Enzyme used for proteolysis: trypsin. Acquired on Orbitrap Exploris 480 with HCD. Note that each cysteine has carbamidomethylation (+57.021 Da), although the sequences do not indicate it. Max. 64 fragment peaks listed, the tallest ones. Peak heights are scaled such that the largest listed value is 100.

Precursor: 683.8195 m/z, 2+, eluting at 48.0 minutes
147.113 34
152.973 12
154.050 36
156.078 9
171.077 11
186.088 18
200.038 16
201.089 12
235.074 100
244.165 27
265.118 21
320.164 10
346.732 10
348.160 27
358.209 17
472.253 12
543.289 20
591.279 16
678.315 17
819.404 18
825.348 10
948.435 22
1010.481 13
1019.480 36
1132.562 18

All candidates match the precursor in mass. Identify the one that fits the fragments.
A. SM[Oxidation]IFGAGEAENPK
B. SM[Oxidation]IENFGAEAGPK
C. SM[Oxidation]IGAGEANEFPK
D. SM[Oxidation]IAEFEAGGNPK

SM[Oxidation]IAEFEAGGNPK, candidate D. Matched b and y ion counts: 7 for A, 6 for B, 6 for C and 11 for D.

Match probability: 99%
Fragment ions:
147.11,y1
171.08,b2-CH4SO
186.09,int(AGG)
201.09,int(AE)
235.07,b2
244.17,y2
320.16,a3
348.16,b3
358.21,y3
472.25,y5
543.29,y6
819.40,y8
948.44,y9
1019.48,y10
1132.56,y11